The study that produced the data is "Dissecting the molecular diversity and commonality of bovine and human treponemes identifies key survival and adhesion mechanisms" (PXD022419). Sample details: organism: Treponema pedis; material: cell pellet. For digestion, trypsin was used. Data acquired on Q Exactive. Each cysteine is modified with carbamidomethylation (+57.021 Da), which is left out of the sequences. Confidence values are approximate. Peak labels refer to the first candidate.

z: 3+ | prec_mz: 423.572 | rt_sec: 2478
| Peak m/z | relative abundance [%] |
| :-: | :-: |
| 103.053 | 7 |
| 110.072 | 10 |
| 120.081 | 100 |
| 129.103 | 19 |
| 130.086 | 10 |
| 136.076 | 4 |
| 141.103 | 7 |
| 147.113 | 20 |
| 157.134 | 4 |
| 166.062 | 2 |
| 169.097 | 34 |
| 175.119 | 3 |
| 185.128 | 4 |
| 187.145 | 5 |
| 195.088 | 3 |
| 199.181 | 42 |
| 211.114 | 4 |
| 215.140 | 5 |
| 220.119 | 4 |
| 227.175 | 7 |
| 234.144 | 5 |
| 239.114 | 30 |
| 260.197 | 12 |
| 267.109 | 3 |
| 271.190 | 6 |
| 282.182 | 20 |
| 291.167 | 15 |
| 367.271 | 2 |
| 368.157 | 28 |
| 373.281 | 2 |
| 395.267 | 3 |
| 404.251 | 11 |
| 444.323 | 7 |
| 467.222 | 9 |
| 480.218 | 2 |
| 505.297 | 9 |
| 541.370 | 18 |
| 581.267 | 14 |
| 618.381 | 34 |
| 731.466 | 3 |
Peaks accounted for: [(110.072, "Imm-H"), (120.081, "Imm-F"), (129.103, "y1-H2O"), (130.086, "y1-NH3"), (141.103, "int. PA-CO"), (147.113, "y1"), (157.134, "int. AI-CO"), (169.097, "int. PA"), (185.128, "int. AI"), (187.145, "y3^2+"), (239.114, "b2"), (260.197, "y2"), (267.109, "int. HE"), (271.190, "y5^2+"), (282.182, "int. PAI"), (368.157, "b3"), (373.281, "y3"), (395.267, "int. PAII"), (444.323, "y4"), (467.222, "b4"), (480.218, "int. HEVN"), (541.370, "y5"), (581.267, "b5")]
Putative IDs:
  THEVNFPAIIK	confident, 99%
PTMs: none | Chemical formula: C59H93N15O16 | Calculated mass: 1267.6925 Da | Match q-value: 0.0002
Likely also present: LILTLGSK [z=2] - b2 227.175, y2 234.144, y3 291.167, y4 404.251, y5 505.297, y6 618.381, y7 731.466